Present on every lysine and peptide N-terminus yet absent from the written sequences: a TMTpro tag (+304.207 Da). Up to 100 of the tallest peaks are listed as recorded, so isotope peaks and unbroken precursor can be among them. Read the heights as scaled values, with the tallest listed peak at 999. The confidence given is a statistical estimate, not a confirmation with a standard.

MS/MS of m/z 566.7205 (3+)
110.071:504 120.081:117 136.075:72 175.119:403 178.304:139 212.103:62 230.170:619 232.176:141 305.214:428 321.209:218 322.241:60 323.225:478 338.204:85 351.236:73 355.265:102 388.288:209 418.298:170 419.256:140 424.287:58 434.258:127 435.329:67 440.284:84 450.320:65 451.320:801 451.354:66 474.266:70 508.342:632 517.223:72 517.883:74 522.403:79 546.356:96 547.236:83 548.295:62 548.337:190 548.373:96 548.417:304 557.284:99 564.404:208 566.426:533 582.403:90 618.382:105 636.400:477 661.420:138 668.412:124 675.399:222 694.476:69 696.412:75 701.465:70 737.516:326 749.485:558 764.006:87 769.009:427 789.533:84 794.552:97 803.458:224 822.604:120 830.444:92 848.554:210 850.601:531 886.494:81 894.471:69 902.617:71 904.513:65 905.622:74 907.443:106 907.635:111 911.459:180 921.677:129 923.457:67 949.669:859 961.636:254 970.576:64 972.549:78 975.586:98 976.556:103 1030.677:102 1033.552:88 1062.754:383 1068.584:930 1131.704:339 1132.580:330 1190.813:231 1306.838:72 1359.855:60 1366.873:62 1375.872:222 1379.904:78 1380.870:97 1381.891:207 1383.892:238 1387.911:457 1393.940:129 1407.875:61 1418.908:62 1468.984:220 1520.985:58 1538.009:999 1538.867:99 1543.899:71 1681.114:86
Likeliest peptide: KLVIQGK (90%); else KLVLQGK (10%)
Mods: only the fixed ones | Calculated monoisotopic mass: 1697.1385 Da | Mass error: +0.7 ppm | Intensity explained: 30% | Bonds covered: 6 of 6 | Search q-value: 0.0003 | Residues the ladder does not order: none
Explained peaks (top candidate): tag ion 305.214, y1 451.320, y2 508.342, y3 636.400, b1 737.516, y4 749.485, a2 822.604, y5 848.554, b2 850.601, a3 921.677, b3 949.669, y6 961.636, b4 1062.754, b5 1190.813

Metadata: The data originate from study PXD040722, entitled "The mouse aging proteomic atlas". The biological material was derived from Mus musculus. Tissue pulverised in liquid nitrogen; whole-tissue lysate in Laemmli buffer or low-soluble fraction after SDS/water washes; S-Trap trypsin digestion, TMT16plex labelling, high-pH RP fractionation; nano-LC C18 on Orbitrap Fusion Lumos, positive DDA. The sample: strain: C57BL/6J; genotype: wild type; mixed in run: ages 6, 15, 24 and 30 months. The proteins had been digested by trypsin. Run on Orbitrap Fusion Lumos.